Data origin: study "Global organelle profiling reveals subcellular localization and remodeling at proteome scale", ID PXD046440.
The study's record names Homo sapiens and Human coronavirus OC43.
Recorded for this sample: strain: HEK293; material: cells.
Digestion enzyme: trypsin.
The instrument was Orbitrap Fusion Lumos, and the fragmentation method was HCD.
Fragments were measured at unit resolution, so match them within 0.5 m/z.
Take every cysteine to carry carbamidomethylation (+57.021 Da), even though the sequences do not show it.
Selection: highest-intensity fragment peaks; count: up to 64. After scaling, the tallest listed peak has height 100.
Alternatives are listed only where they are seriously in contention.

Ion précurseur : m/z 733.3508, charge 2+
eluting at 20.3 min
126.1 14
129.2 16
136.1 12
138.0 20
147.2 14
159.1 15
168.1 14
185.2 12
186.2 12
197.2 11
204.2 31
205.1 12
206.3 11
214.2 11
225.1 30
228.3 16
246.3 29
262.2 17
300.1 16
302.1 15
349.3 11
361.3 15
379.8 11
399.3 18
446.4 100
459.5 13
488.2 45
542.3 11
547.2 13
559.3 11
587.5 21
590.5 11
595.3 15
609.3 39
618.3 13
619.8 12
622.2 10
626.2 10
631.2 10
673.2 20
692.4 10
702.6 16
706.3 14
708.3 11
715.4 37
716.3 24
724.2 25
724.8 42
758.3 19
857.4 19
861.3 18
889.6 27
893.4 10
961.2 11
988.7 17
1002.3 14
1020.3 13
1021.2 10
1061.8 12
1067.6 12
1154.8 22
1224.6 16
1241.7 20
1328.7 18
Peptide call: HSSSPYVVYPSDK
Reliability: near certain
Elemental formula: C66H96N16O22 | Calculated mass: 1464.6885 Da | Protein: Centrosomal protein of 57 kDa (CEP57, Q86XR8) | Residues: 31-43 | Organism: Homo sapiens | Neutral mass: 1464.687 Da | Order not fixed by the main ion series: P5-V7
Identified fragments:
| m/z | ion |
|---|---|
| 129.2 | y1-H2O |
| 136.1 | Imm-Y |
| 147.2 | y1 |
| 197.2 | a2 |
| 225.1 | b2 |
| 262.2 | y2 |
| 349.3 | y3 |
| 399.3 | b4 |
| 446.4 | y4 |
| 609.3 | y5 |
| 708.3 | y6 |
| 724.8 | precursor-H2O(2+) |
| 758.3 | b7 |
| 857.4 | b8 |
| 1067.6 | y9 |
| 1154.8 | y10 |
| 1224.6 | y11-NH3 |
| 1241.7 | y11 |
| 1328.7 | y12 |